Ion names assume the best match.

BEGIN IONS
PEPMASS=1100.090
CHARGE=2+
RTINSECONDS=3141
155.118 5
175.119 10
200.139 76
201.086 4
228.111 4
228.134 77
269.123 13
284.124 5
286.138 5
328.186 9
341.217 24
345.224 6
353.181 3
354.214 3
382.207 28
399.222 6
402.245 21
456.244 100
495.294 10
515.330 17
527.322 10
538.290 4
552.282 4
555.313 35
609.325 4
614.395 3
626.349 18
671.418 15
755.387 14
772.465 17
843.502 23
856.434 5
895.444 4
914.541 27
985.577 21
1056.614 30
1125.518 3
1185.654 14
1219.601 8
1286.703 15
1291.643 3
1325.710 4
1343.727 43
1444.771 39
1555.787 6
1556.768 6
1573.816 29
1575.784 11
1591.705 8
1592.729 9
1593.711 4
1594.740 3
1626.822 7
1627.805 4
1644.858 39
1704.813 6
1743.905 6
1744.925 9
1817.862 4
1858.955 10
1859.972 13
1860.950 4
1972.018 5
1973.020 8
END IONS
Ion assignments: 175.119 is y1, 345.224 is y3, 402.245 is y4, 515.330 is y5, 614.395 is y6, 671.418 is y7, 772.465 is y8, 843.502 is y9, 914.541 is y10, 985.577 is y11, 1056.614 is y12, 1185.654 is y13, 1286.703 is y14, 1343.727 is y15, 1444.771 is y16, 1573.816 is y17, 1644.858 is y18, 1743.905 is y19, 1858.955 is y20, 1972.018 is y21, 228.134 is b2, 341.217 is b3, 456.244 is b4, 555.313 is b5, 626.349 is b6, 755.387 is b7, 856.434 is b8, 1325.710 is y15-H2O, 895.444 is b9-H2O, 200.139 is a2, 201.086 is internal AE, 286.138 is internal DVA, 328.186 is internal VLD, 399.222 is internal LDVA, 1859.972 is y20 13C, 1973.020 is y21 13C
Proposed sequence: [Carbamidomethyl]-AVLDVAETGTEAAAATGVIGGIR (tentative)
Neutral mass: 2198.165 Da

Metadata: Conditions of this sample: genotype: wild type; material: lung. Cleaved with trypsin. Peptides were fragmented with HCD.